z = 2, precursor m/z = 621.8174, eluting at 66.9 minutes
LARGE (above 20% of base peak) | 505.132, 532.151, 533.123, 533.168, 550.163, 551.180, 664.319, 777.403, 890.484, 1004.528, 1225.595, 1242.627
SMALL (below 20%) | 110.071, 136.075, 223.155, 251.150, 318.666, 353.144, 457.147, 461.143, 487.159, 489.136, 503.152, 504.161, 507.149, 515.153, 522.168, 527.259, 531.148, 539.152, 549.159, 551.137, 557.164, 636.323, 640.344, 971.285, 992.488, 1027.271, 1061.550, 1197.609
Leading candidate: HLFEHILNGY [high, 99%]
Modified residues: none
Mass error: +0.8 ppm
Cleavages seen: 7 of 9
From protein: WD repeat-containing protein 43 (WDR43, Q15061)
Residues: 297-306
Taxon: Homo sapiens
Neutral mass: 1241.620 Da
Stretches of unproven order: H1-L2, F3-E4
Peak labels:
m/z 110.07: imm. H
m/z 136.08: imm. Y
m/z 223.16: a2
m/z 251.15: b2
m/z 353.14: y3
m/z 527.26: b4
m/z 636.32: a5
m/z 664.32: b5
m/z 777.40: b6
m/z 890.48: b7
m/z 992.49: y8
m/z 1004.53: b8
m/z 1061.55: b9
m/z 1242.63: parent

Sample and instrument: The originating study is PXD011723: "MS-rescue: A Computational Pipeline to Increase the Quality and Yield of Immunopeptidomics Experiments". Material from Homo sapiens was analysed. The sample: strain: Jurkat; material: cells; health: T-cell acute lymphoblastic leukemia; treatment: lysis with sodium deoxycholate; dose: 0.25% (w/v); extract: HLA class I immunoprecipitation (W6/32); fraction: pooled odd fractions. Note that the peptides were measured with no protease digestion. These spectra were measured on Orbitrap Fusion Lumos.